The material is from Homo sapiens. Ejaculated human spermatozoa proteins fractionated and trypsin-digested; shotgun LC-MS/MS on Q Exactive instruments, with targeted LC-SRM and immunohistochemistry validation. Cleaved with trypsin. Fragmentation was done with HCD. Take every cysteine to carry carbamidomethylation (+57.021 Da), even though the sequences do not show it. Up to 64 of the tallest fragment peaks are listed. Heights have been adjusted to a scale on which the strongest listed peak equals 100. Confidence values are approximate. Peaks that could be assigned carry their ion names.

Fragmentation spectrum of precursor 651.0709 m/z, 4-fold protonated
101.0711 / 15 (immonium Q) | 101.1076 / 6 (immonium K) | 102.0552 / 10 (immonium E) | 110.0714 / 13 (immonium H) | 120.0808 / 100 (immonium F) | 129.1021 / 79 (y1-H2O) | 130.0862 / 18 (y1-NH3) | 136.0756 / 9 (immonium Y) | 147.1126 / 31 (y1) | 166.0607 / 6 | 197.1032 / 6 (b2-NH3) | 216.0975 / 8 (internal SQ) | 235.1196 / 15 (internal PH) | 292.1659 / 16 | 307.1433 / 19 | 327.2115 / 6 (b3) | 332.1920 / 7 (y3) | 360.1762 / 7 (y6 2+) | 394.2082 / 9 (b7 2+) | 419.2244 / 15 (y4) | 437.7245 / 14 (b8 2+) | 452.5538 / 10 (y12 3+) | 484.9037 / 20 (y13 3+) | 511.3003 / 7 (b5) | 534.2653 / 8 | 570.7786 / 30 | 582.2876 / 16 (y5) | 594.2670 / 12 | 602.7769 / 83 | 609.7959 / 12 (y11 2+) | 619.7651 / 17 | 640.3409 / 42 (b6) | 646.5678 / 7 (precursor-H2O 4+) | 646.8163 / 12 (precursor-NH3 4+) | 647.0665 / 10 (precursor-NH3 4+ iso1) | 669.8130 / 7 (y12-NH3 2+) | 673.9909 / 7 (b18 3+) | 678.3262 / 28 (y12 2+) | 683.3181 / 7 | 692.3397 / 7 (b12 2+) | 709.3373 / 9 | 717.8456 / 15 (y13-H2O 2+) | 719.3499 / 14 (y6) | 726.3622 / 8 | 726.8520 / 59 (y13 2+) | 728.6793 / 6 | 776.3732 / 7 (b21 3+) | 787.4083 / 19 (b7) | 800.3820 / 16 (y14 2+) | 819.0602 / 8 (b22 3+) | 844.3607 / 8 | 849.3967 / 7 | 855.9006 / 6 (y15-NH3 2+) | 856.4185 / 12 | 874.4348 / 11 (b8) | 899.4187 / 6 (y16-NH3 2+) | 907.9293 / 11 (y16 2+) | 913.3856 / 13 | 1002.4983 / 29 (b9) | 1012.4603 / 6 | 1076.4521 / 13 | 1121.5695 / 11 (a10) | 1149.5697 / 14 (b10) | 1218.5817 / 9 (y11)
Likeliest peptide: GRLPSEFSQFPHGQ[+0.9840]KGQHYSGQK, probability 0.50; GRLPSEFSQFPHGQKGQ[+0.9840]HYSGQK, probability 0.45
Too few site-determining ions to place the modification firmly.
From protein: Semenogelin-1 (SEMG1, P04279)
Taxon: Homo sapiens
Measured neutral mass: 2600.254 Da